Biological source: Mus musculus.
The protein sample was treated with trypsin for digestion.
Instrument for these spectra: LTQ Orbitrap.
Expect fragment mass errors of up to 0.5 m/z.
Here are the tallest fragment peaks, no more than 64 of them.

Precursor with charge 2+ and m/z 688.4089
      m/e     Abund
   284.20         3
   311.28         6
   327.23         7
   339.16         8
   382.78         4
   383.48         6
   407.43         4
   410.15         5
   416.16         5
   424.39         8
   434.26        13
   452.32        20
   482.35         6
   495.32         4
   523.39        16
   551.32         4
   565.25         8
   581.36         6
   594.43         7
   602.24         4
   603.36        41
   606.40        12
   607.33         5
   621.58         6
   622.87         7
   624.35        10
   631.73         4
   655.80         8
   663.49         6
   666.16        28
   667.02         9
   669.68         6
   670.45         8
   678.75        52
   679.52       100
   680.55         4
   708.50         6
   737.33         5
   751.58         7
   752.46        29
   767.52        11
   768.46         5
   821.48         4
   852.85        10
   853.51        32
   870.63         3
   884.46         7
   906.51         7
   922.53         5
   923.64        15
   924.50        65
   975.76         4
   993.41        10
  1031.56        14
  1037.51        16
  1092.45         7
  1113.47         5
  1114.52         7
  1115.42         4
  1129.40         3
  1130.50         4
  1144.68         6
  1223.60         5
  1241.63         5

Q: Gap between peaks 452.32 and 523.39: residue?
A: The spacing of 71.07 matches alanine (A), whose residue mass is 71.04.

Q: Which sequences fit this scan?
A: LGPALATGNVVVMK[Label:13C(6)], 0.99

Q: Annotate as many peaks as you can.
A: 284.20 [y2] | 482.35 [y4] | 581.36 [y5] | 752.46 [y7] | 853.51 [y8] | 924.50 [y9] | 1037.51 [y10] | 603.36 [y12++] | 339.16 [b4] | 452.32 [b5] | 523.39 [b6] | 624.35 [b7] | 993.41 [b11] | 1223.60 [b13] | 906.51 [y9-H2O] | 434.26 [b5-H2O] | 606.40 [b7-H2O] | 663.49 [b8-H2O] | 311.28 [a4] | 424.39 [a5] | 495.32 [a6] | 679.52 [precursor-H2O++] | 607.33 [b7-H2O isotope]

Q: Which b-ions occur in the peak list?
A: b4, b5, b6, b7, b11 and b13.

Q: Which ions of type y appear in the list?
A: y2, y4, y5, y7, y8, y9, y10 and y12.

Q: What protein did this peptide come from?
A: Aldehyde dehydrogenase, mitochondrial (Aldh2, P47738), residues 198 to 211.